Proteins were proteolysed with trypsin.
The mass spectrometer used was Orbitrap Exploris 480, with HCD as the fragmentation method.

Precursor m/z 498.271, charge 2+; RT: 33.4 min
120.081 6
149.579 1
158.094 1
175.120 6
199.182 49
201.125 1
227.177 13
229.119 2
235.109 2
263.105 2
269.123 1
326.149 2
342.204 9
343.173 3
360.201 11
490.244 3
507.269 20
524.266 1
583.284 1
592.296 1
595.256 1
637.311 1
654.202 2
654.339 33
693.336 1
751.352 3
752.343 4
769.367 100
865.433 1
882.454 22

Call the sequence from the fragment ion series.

The precursor sits at m/z 498.271 with charge 2+, so the neutral mass is 994.527 Da.

Reading the y ions from the C-terminus, with water plus a proton (19.018) as the start:
y1 175.120: +156.102 = R
y3 360.201: +185.081 = a gap consistent with A + N, or G + Q
y4 507.269: +147.068 = F
y5 654.339: +147.070 = F
y6 769.367: +115.028 = D
y7 882.454: +113.087 = L/I
Remaining mass between the last y ion and MH+: 113.08 = L/I

b series read N-terminus first; origin at a proton (1.007):
b2 227.177: +226.170 = perhaps L/I + L/I
b3 342.204: +115.027 = D

These singly charged ions give only part of the sequence: LLDFF(185.081 Da)R. L is written for L/I.

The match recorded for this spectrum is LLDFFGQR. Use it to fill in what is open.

GQ weighs 185.080, for the gap of 185.081.
Calculated mass 994.524 Da; observed 994.527 Da.

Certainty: secure, 99%
Fragment assignments: 175.120 = y1, 360.201 = y3, 507.269 = y4, 654.339 = y5, 769.367 = y6, 882.454 = y7, 227.177 = b2, 342.204 = b3, 158.094 = y1-NH3, 343.173 = y3-NH3, 490.244 = y4-NH3, 637.311 = y5-NH3, 751.352 = y6-H2O, 752.343 = y6-NH3, 865.433 = y7-NH3, 199.182 = a2, 201.125 = internal-LD-CO, 229.119 = internal-LD, 235.109 = internal-DF-CO, 263.105 = internal-DF, 120.081 = imm(F)